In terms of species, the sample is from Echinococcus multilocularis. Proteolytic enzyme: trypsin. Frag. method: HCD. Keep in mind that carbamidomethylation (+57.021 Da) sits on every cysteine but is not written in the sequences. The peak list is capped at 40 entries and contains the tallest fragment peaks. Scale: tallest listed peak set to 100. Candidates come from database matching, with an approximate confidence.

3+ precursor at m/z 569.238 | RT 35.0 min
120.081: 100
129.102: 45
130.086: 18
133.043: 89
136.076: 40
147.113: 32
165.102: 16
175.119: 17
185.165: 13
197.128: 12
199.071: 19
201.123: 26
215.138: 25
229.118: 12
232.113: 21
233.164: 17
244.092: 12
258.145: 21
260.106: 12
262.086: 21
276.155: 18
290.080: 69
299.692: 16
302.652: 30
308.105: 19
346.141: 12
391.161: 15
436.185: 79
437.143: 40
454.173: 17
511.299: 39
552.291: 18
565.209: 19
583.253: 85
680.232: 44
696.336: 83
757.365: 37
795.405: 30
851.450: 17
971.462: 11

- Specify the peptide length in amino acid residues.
  13 residues in total.

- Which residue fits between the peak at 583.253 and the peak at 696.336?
  The interval measures 113.083 and matches leucine or isoleucine (L/I), residue mass 113.084.

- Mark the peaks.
  y1 +K 147.11
y2 +E 276.16
y3 +C 436.19
y4 +F 583.25
y5 +L 696.34
y6 +V 795.41
b2 +CE 290.08
b3 +F 437.14
b4 +Q 565.21
b5 +D 680.23
y1-18 129.10
y1-17 130.09
y2-18 258.15
a1 133.04
a2 262.09
internal-CV-28 232.11
internal-QD 244.09
internal-CV 260.11
internal-FC 308.11
internal-FQD 391.16
F immonium 120.08

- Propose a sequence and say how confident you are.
  CEFQDACVLFCEK, 0.99
Probably co-isolated: RSPVAMDVDIEYLAK, charge 3, m/z 569.63; its peaks: b5 511.30, b7 757.37, y7 851.45, b9 971.46